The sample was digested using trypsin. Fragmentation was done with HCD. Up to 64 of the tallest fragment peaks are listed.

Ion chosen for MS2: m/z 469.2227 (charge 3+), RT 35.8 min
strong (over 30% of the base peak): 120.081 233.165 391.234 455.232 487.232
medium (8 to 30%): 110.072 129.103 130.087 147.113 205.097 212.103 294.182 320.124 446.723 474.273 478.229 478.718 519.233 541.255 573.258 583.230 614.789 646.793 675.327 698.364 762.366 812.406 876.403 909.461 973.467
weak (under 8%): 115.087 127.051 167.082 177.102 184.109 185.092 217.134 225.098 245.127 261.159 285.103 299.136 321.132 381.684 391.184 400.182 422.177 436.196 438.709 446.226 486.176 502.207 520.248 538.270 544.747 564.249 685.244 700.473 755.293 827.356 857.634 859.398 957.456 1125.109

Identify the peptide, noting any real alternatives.
IFGDPNSHM[Oxidation]PFK
ID confidence: almost certain
Close rivals: none close

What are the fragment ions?
147.113 → y1
294.182 → y2
391.234 → y3
538.270 → y4
675.327 → y5
762.366 → y6
381.684 → y6 2+
876.403 → y7
438.709 → y7 2+
973.467 → y8
487.232 → y8 2+
544.747 → y9 2+
573.258 → y10 2+
646.793 → y11 2+
261.159 → b2
129.103 → y1-H2O
130.087 → y1-NH3
474.273 → y4-CH4SO
698.364 → y6-CH4SO
812.406 → y7-CH4SO
909.461 → y8-CH4SO
455.232 → y8-CH4SO 2+
478.229 → y8-H2O 2+
478.718 → y8-NH3 2+
541.255 → y10-CH4SO 2+
564.249 → y10-H2O 2+
614.789 → y11-CH4SO 2+
233.165 → a2
177.102 → int. FG-CO
184.109 → int. PN-CO
205.097 → int. FG
212.103 → int. PN
217.134 → int. PF-CO
225.098 → int. SH
245.127 → int. PF
285.103 → int. HM[Oxidation]
299.136 → int. PNS
320.124 → int. FGD
436.196 → int. PNSH
486.176 → int. NSHM[Oxidation]
583.230 → int. PNSHM[Oxidation]
110.072 → imm(H)
120.081 → imm(F)